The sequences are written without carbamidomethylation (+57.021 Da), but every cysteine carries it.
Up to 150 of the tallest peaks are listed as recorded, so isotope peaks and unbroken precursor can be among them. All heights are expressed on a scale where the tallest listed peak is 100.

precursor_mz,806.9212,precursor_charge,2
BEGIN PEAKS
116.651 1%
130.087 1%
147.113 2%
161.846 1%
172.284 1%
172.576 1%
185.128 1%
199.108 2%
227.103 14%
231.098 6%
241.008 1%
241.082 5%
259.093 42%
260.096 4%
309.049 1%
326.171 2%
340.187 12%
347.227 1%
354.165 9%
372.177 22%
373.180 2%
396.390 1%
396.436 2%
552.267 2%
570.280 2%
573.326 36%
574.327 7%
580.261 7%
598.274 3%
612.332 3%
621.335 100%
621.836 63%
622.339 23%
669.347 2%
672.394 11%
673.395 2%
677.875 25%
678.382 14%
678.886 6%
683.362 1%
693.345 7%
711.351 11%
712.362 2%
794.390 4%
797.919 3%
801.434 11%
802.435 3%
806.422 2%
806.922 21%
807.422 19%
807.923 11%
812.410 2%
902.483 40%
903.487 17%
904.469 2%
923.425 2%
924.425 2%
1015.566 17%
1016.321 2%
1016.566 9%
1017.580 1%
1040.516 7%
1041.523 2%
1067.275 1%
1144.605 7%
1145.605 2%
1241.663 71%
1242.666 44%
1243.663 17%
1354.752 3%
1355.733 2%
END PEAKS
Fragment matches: 147.11 -> y1, 347.23 -> y3, 573.33 -> y5, 672.39 -> y6, 801.43 -> y7, 902.48 -> y8, 1015.57 -> y9, 1144.61 -> y10, 1241.66 -> y11, 621.34 -> y11++, 1354.75 -> y12, 677.88 -> y12++, 259.09 -> b2, 372.18 -> b3, 598.27 -> b5, 711.35 -> b6, 812.41 -> b7, 1040.52 -> b9, 130.09 -> y1-NH3, 612.33 -> y11-H2O++, 241.08 -> b2-H2O, 354.17 -> b3-H2O, 580.26 -> b5-H2O, 693.35 -> b6-H2O, 794.39 -> b7-H2O, 923.43 -> b8-H2O, 231.10 -> a2, 570.28 -> a5, 683.36 -> a6, 797.92 -> precursor-H2O++, 806.92 -> precursor++, 199.11 -> PE-CO internal, 227.10 -> PE internal, 326.17 -> EVP internal, 340.19 -> ELP internal, 669.35 -> PEITEV internal, 260.10 -> b2 13C, 373.18 -> b3 13C, 574.33 -> y5 13C, 621.84 -> y11++ 13C, 622.34 -> y11++ 13C2, 673.40 -> y6 13C, 678.38 -> y12++ 13C, 678.89 -> y12++ 13C2, 802.44 -> y7 13C, 807.42 -> precursor++ 13C, 807.92 -> precursor++ 13C2, 903.49 -> y8 13C, 924.43 -> b8-H2O 13C, 1016.57 -> y9 13C, 1041.52 -> b9 13C, 1145.61 -> y10 13C, 1242.67 -> y11 13C, 1243.66 -> y11 13C2
Possible identities:
1. EELPEITEVPESIK	99%
Chemical formula: C71H117N15O27; Calculated mass: 1611.8243 Da; Matched intensity: 97%; Bond coverage: 10 of 13; Stretches of unproven order: P10-E11, S12-I13

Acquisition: The sample material stems from Homo sapiens. Fragmentation mode: HCD.